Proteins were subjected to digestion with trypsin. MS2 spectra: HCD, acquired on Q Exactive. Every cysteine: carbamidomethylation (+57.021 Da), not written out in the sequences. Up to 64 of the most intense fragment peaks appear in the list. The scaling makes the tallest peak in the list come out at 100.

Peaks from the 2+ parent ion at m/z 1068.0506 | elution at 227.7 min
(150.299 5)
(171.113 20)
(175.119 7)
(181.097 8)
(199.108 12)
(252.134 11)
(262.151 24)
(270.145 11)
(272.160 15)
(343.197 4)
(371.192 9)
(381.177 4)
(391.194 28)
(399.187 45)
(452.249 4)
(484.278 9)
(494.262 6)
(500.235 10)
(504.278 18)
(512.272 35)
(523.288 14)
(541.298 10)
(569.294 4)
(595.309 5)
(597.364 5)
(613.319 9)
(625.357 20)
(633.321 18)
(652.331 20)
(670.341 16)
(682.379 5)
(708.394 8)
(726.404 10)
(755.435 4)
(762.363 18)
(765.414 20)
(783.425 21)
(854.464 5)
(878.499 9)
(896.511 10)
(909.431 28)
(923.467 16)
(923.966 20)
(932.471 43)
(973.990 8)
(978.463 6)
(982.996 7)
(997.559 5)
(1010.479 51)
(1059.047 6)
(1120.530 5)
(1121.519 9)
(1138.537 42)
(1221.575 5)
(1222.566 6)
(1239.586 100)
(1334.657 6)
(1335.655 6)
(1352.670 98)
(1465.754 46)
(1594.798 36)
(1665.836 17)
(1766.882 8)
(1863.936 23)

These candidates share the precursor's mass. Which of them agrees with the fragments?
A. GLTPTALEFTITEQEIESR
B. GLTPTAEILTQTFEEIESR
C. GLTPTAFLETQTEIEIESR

Option B.

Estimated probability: 99%
Peak annotations: 171.113 -> b2+; 175.119 -> y1+; 181.097 -> internal-TP-H2O; 199.108 -> internal-TP; 252.134 -> internal-PTA-H2O; 262.151 -> y2+; 270.145 -> internal-PTA; 272.160 -> b3+; 343.197 -> internal-LTQ; 371.192 -> internal-TPTA; 391.194 -> y3+; 399.187 -> internal-PTAE; 452.249 -> b5-H2O+; 504.278 -> y4+; 512.272 -> internal-PTAEI; 523.288 -> b6-H2O+; 541.298 -> b6+; 625.357 -> internal-PTAEIL; 633.321 -> y5+; 652.331 -> b7-H2O+; 670.341 -> b7+; 755.435 -> a8+; 762.363 -> y6+; 765.414 -> b8-H2O+; 783.425 -> b8+; 878.499 -> b9-H2O+; 896.511 -> b9+; 909.431 -> y7+; 923.467 -> y16-H2O++; 923.966 -> y16-NH3++; 932.471 -> y16++; 973.990 -> y17-H2O++; 982.996 -> y17++; 997.559 -> b10+; 1010.479 -> y8+; 1059.047 -> parent-H2O++; 1120.530 -> y9-H2O+; 1121.519 -> y9-NH3+; 1138.537 -> y9+; 1221.575 -> y10-H2O+; 1222.566 -> y10-NH3+; 1239.586 -> y10+; 1334.657 -> y11-H2O+; 1335.655 -> y11-NH3+; 1352.670 -> y11+; 1465.754 -> y12+; 1594.798 -> y13+; 1665.836 -> y14+; 1766.882 -> y15+; 1863.936 -> y16+